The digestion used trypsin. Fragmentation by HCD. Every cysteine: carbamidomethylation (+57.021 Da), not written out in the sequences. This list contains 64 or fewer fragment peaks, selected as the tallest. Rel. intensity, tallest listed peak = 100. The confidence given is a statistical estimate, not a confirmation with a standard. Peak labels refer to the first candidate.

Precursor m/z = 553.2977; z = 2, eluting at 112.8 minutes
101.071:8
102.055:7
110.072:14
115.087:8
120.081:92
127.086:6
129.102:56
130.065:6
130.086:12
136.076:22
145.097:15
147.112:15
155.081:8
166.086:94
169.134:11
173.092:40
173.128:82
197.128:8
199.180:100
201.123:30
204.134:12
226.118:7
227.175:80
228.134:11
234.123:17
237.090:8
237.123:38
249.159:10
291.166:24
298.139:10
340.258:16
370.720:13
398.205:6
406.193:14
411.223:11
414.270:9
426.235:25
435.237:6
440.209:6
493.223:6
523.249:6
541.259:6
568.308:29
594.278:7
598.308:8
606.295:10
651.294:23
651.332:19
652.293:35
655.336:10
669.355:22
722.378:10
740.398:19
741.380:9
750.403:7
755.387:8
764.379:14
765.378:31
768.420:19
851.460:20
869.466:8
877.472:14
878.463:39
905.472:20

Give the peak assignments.
166.086	y1+ +F
237.123	y2+ +A
905.472	y9+
201.123	b2+ +TV
598.308	b6+
655.336	b7+ +G
768.420	b8+ +L
869.466	b9+ +T
435.237	b9++
750.403	b8-H2O+
851.460	b9-H2O+
426.235	b9-H2O++
173.128	a2+
120.081	immonium F

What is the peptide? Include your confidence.
1. TVKGPDGLTAF | high

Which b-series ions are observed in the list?
b2, b6, b7, b8 and b9.

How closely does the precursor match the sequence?
By calculation the m/z is 553.2980, which means an error of -0.6 ppm.

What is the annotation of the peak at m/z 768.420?
The peak at m/z 768.420 comes from b8+, that is, the first 8 residues (TVKGPDGL), charge 1+.